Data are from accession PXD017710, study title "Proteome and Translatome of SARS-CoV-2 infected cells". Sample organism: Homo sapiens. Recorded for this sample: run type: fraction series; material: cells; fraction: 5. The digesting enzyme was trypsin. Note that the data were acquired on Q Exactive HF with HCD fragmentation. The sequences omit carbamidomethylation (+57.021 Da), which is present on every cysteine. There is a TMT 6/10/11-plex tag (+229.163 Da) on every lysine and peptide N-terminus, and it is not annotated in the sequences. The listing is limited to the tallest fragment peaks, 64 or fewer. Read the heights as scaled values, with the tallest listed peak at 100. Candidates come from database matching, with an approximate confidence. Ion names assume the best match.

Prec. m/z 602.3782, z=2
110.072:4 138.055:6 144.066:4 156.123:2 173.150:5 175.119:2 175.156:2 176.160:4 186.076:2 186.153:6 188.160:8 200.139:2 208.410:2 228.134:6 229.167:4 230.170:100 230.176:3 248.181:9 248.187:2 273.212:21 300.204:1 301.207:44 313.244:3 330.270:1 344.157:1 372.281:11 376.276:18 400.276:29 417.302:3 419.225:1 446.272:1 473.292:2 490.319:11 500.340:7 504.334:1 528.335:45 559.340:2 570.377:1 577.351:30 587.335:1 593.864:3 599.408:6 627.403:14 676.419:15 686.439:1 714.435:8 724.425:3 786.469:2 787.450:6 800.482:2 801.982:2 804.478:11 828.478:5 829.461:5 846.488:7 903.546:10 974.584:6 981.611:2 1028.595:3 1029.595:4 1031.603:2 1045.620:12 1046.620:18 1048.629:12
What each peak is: 376.276 y1 | 490.319 y2 | 577.351 y3 | 676.419 y4 | 804.478 y5 | 903.546 y6 | 301.207 b1 | 400.276 b2 | 528.335 b3 | 627.403 b4 | 714.435 b5 | 828.478 b6 | 473.292 y2-NH3 | 559.340 y3-H2O | 786.469 y5-H2O | 787.450 y5-NH3 | 273.212 a1 | 372.281 a2 | 500.340 a3 | 599.408 a4 | 686.439 a5 | 800.482 a6 | 593.864 precursor-NH3^2+ | 200.139 internal-VQ-CO | 228.134 internal-VQ | 230.170 intact tag
Leading candidate: AVQVSNK
Probability: 0.99
Modifications: only the fixed ones
Molecular formula: C47[13C]8H96N12[15N]2O15
Error: +2.5 ppm
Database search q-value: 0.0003
From protein: RNA-binding protein 28 (RBM28, Q9NW13)
Location: 316-322
Protein's organism: Homo sapiens
Precursor neutral mass: 1202.742 Da